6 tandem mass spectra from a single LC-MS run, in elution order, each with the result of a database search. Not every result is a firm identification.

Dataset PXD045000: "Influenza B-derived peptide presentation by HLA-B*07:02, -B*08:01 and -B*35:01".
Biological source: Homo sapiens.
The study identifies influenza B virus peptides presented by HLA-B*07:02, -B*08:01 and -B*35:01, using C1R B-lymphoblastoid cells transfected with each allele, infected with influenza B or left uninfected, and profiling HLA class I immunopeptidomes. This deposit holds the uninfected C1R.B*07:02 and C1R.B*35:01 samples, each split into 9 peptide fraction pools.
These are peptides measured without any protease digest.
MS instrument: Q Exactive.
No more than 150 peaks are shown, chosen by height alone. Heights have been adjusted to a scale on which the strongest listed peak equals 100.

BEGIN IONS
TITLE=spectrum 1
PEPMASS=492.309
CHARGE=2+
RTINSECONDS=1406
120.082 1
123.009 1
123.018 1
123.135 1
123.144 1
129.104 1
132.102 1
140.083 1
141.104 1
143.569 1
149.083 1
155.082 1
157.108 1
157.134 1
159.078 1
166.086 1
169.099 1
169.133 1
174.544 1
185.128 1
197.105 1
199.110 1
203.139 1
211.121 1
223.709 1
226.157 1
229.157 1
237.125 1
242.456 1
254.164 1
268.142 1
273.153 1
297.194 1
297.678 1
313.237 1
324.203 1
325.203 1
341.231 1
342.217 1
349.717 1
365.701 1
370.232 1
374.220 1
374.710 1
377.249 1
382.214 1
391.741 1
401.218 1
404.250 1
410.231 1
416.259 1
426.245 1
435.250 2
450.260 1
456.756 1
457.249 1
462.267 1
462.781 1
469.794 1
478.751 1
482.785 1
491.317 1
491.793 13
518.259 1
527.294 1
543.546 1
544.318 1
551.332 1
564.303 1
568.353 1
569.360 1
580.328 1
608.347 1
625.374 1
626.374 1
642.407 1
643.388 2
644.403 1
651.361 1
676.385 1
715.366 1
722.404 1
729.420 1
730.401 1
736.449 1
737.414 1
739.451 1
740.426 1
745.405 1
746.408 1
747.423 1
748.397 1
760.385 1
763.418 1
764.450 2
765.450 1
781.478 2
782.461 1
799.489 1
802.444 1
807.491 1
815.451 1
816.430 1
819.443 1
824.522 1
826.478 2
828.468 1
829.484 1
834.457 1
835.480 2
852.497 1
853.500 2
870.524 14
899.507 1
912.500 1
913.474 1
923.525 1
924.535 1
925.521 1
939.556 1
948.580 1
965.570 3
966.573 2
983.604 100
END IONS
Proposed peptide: LARVQGRAL
Estimated confidence: possible
Alternative assignments: LARLRGNIA (possible)
Peak assignments for the first candidate: 132.10 is y1 | 203.14 is y2 | 416.26 is y4 | 544.32 is y5 | 643.39 is y6 | 799.49 is y7 | 870.52 is y8 | 185.13 is b2 | 341.23 is b3 | 568.35 is b5 | 625.37 is b6 | 781.48 is b7 | 342.22 is y3-NH3 | 527.29 is y5-NH3 | 782.46 is y7-NH3 | 391.74 is y7-NH3(2+) | 853.50 is y8-NH3 | 324.20 is b3-NH3 | 551.33 is b5-NH3 | 608.35 is b6-NH3 | 764.45 is b7-NH3 | 835.48 is b8-NH3 | 157.13 is a2 | 313.24 is a3 | 983.60 is prec | 325.20 is b3-NH3 iso1 | 569.36 is b5 iso1 | 626.37 is b6 iso1 | 765.45 is b7-NH3 iso1

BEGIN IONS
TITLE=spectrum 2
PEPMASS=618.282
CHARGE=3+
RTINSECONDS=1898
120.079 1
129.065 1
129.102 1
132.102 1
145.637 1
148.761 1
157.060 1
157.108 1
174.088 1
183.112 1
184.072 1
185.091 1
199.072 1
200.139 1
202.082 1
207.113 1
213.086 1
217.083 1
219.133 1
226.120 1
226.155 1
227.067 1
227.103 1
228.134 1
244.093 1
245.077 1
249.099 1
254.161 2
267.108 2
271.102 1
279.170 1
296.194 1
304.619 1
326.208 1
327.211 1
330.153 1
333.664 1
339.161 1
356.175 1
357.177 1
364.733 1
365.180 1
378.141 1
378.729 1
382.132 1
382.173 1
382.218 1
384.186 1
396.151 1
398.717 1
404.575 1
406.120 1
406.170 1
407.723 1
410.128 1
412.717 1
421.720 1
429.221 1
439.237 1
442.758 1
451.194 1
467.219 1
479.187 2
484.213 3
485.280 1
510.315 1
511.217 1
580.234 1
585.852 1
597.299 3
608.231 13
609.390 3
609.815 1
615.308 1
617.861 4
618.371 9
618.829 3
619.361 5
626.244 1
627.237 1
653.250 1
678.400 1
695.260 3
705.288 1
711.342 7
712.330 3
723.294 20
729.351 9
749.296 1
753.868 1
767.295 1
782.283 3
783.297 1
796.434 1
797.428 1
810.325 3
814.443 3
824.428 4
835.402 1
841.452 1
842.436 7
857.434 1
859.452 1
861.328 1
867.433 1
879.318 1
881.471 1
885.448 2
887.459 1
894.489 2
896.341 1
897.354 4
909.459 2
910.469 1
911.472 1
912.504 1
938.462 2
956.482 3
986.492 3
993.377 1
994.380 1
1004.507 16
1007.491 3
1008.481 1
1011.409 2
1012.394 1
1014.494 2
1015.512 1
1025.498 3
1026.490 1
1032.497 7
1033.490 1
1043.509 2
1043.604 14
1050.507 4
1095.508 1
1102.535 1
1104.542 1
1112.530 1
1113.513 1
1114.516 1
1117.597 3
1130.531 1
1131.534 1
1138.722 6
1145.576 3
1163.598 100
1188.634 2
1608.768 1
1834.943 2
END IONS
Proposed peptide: EDTRLNINSSPDEHEP
Estimated confidence: probable
PTMs: none
Bond coverage: 10 of 15
Organism: Homo sapiens
Peak assignments: 382.17 is y3 | 511.22 is y4 | 626.24 is y5 | 723.29 is y6 | 810.33 is y7 | 897.35 is y8 | 1011.41 is y9 | 1608.77 is y14 | 245.08 is b2 | 615.31 is b5 | 729.35 is b6 | 365.18 is b6(2+) | 842.44 is b7 | 421.72 is b7(2+) | 956.48 is b8 | 1043.51 is b9 | 1130.53 is b10 | 227.10 is y2-H2O | 608.23 is y5-H2O | 304.62 is y5-H2O(2+) | 705.29 is y6-H2O | 993.38 is y9-H2O | 227.07 is b2-H2O | 484.21 is b4-H2O | 597.30 is b5-H2O | 711.34 is b6-H2O | 712.33 is b6-NH3 | 356.18 is b6-H2O(2+) | 824.43 is b7-H2O | 412.72 is b7-H2O(2+) | 938.46 is b8-H2O | 1025.50 is b9-H2O | 1112.53 is b10-H2O | 1113.51 is b10-NH3 | 217.08 is a2 | 814.44 is a7 | 1015.51 is a9 | 378.14 is int. EHE-H2O | 382.13 is int. DEH | 396.15 is int. EHE | 479.19 is int. PDEH | 485.28 is int. TRLN | 994.38 is y9-H2O iso1 | 1114.52 is b10-NH3 iso1 | 1131.53 is b10 iso1

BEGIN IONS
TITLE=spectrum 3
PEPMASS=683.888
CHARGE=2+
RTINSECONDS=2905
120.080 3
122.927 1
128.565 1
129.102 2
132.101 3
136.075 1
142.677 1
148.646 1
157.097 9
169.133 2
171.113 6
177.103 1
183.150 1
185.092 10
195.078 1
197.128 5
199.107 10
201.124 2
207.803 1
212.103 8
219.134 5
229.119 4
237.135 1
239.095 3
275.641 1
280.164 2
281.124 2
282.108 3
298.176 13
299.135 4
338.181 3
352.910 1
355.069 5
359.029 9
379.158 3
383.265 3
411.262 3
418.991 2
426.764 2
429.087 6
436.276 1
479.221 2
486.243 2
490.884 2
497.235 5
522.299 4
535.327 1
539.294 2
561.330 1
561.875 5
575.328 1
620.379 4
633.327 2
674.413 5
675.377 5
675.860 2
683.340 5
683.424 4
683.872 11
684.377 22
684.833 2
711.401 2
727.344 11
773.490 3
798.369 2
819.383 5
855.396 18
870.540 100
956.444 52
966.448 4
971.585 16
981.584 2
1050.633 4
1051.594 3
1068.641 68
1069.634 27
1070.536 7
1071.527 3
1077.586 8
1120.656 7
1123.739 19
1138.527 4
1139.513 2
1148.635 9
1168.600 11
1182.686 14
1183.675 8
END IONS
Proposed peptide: SPNPTPVLRSVSL
Estimated confidence: confident
PTMs: none
Bond coverage: 9 of 12
Organism: Homo sapiens
Peak assignments: 132.10 is y1 | 219.13 is y2 | 561.33 is y5 | 674.41 is y6 | 773.49 is y7 | 870.54 is y8 | 971.59 is y9 | 1068.64 is y10 | 1182.69 is y11 | 185.09 is b2 | 299.14 is b3 | 497.24 is b5 | 1148.64 is b11 | 201.12 is y2-H2O | 426.76 is y8-H2O(2+) | 1050.63 is y10-H2O | 281.12 is b3-H2O | 282.11 is b3-NH3 | 379.16 is b4-NH3 | 479.22 is b5-H2O | 157.10 is a2 | 675.38 is prec-NH3(2+) | 169.13 is int. PV-CO | 171.11 is int. PT-CO | 197.13 is int. PV | 199.11 is int. PT | 212.10 is int. PN | 280.16 is int. TPV-H2O | 298.18 is int. TPV | 411.26 is int. TPVL

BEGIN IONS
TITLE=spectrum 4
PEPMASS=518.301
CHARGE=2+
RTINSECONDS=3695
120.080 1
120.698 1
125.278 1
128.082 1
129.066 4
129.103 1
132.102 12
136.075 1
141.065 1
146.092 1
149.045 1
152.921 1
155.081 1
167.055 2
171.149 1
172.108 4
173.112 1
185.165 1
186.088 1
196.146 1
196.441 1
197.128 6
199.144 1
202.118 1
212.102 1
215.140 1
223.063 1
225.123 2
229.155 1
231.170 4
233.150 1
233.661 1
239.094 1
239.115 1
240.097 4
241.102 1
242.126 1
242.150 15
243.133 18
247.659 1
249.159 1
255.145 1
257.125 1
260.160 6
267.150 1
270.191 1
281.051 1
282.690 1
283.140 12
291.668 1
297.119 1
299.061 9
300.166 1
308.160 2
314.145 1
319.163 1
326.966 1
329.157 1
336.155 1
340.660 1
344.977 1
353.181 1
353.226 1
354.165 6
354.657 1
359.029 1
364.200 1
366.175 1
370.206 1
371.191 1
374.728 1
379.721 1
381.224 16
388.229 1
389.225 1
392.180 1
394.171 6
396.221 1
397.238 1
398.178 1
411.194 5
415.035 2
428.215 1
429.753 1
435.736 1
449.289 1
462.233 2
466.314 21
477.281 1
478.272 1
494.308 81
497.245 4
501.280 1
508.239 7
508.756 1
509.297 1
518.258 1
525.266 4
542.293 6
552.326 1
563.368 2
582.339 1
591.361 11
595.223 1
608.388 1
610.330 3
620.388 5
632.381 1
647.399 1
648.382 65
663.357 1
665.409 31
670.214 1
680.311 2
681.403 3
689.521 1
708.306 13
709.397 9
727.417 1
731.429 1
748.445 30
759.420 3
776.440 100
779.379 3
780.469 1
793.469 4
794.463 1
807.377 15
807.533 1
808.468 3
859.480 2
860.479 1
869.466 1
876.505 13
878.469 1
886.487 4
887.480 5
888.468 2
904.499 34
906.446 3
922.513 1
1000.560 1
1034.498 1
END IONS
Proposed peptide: [Gln->pyro-Glu]-QLRLPGQQL
Estimated confidence: confident
PTMs: cyclisation to pyroglutamate on the N-terminus
Bond coverage: 7 of 8
Organism: Homo sapiens
Peak assignments: 132.10 is y1 | 260.16 is y2 | 542.29 is y5 | 225.12 is b2 | 381.22 is b3 | 494.31 is b4 | 247.66 is b4(2+) | 591.36 is b5 | 648.38 is b6 | 776.44 is b7 | 904.50 is b8 | 242.15 is y2-H2O | 243.13 is y2-NH3 | 370.21 is y3-H2O | 371.19 is y3-NH3 | 428.22 is y4-NH3 | 525.27 is y5-NH3 | 364.20 is b3-NH3 | 477.28 is b4-NH3 | 759.42 is b7-NH3 | 379.72 is b7-H2O(2+) | 886.49 is b8-H2O | 887.48 is b8-NH3 | 197.13 is a2 | 353.23 is a3 | 466.31 is a4 | 563.37 is a5 | 620.39 is a6 | 748.45 is a7 | 876.51 is a8 | 509.30 is prec-H2O(2+) | 155.08 is int. PG | 186.09 is int. GQ | 257.13 is int. QQ | 270.19 is int. LR | 283.14 is int. PGQ | 314.15 is int. GQQ | 396.22 is int. LPGQ

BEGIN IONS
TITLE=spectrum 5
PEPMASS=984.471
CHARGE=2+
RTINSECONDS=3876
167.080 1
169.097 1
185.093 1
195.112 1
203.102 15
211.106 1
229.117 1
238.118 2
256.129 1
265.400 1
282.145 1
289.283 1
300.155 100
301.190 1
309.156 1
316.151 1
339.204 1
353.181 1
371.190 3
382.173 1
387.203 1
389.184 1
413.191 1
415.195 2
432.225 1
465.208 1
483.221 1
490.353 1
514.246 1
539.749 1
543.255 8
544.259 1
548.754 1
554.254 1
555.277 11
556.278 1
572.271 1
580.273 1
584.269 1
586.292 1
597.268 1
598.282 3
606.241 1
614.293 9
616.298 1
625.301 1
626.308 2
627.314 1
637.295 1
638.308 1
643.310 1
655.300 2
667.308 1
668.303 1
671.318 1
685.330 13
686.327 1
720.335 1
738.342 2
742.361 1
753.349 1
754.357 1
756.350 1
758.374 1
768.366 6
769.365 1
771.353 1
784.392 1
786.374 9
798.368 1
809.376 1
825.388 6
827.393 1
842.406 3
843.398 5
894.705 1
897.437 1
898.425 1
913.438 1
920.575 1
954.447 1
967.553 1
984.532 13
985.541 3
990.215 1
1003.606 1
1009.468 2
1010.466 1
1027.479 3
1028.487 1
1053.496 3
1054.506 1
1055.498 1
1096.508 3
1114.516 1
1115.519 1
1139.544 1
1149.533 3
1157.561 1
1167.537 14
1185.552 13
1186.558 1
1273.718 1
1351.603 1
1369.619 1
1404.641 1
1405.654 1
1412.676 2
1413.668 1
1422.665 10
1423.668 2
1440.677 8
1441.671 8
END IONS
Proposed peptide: [Acetyl]-SVPGPYQAATGPSSAPSAPPS
Estimated confidence: probable
PTMs: acetylation on the N-terminus
Bond coverage: 12 of 20
Organism: Homo sapiens
Peak assignments: 203.10 is y2 | 300.16 is y3 | 371.19 is y4 | 555.28 is y6 | 626.31 is y7 | 897.44 is y10 | 954.45 is y11 | 1055.50 is y12 | 229.12 is b2 | 643.31 is b6 | 771.35 is b7 | 842.41 is b8 | 913.44 is b9 | 185.09 is y2-H2O | 282.15 is y3-H2O | 353.18 is y4-H2O | 211.11 is b2-H2O | 625.30 is b6-H2O | 753.35 is b7-H2O | 825.39 is b8-NH3 | 1053.50 is b11-H2O | 169.10 is int. AP | 195.11 is int. PP | 238.12 is int. TGP-H2O | 256.13 is int. TGP | 389.18 is int. PYQ | 415.20 is int. PGPY | 543.26 is int. PGPYQ | 614.29 is int. PGPYQA | 544.26 is int. PGPYQ iso1 | 556.28 is y6 iso1 | 627.31 is y7 iso1 | 754.36 is b7-H2O iso1 | 1054.51 is b11-H2O iso1

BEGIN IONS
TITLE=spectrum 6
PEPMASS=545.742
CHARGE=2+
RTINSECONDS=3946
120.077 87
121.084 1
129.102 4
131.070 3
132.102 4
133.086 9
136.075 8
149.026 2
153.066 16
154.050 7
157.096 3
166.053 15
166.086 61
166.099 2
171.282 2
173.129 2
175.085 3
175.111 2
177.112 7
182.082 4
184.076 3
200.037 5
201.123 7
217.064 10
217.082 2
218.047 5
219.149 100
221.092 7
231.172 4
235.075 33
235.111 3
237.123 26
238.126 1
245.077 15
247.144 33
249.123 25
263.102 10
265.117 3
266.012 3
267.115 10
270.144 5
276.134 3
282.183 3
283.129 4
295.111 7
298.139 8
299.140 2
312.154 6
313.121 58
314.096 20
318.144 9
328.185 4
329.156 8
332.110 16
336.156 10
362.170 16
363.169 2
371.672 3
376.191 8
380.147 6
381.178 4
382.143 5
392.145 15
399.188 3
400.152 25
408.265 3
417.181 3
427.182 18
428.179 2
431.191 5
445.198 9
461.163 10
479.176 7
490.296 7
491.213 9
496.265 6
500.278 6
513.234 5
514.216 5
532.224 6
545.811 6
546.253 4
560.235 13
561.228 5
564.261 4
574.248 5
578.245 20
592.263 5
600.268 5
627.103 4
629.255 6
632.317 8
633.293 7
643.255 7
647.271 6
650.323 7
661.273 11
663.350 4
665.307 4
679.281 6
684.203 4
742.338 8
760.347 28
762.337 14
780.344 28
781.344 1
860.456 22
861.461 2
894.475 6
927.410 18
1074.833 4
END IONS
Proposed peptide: VFDESLSM[Oxidation]F
Estimated confidence: confident
PTMs: oxidation on M8
Bond coverage: 7 of 8
Organism: Homo sapiens
Peak assignments: 166.09 is y1 | 313.12 is y2 | 400.15 is y3 | 513.23 is y4 | 600.27 is y5 | 247.14 is b2 | 362.17 is b3 | 491.21 is b4 | 578.25 is b5 | 249.12 is y2-CH4SO | 295.11 is y2-H2O | 336.16 is y3-CH4SO | 382.14 is y3-H2O | 780.34 is y7-CH4SO | 927.41 is y8-CH4SO | 560.24 is b5-H2O | 760.35 is b7-H2O | 219.15 is a2 | 314.10 is int. DES-H2O | 332.11 is int. DES | 392.15 is int. FDE | 479.18 is int. FDES | 781.34 is y7-CH4SO iso1